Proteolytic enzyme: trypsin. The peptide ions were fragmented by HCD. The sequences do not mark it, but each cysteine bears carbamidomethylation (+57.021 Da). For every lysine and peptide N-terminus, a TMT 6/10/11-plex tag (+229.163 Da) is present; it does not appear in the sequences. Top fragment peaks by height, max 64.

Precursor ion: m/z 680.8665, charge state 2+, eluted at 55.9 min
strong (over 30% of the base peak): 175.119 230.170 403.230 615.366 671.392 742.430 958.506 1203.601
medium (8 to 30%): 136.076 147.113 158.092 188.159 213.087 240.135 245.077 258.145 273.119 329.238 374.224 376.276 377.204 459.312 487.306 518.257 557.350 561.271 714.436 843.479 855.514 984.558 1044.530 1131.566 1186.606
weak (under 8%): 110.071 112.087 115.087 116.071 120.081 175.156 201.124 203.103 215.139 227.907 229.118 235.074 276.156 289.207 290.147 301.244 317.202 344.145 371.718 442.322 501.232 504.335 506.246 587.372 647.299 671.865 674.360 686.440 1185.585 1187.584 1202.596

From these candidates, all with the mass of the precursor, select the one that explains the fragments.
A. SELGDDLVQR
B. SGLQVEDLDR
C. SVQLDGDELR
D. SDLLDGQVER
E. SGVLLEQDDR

The answer is B. Matched fragment ions of the b and y series: 4 for A, 14 for B, 4 for C, 6 for D and 6 for E.

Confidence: almost certain, 99%
Labelled peaks: 112.087 [immonium R-NH3], 158.092 [y1-NH3], 175.119 [y1], 201.124 [int. VE-CO], 229.118 [int. VE], 230.170 [intact tag], 245.077 [int. ED], 273.119 [y2-NH3], 289.207 [a1], 290.147 [y2], 317.202 [b1], 344.145 [int. VED], 374.224 [b2], 403.230 [y3], 459.312 [a3], 487.306 [b3], 501.232 [y4-NH3], 518.257 [y4], 587.372 [a4], 615.366 [b4], 647.299 [y5], 671.865 [prec-H2O^2+], 686.440 [a5], 714.436 [b5], 843.479 [b6], 958.506 [b7], 1044.530 [y9], 1186.606 [b9]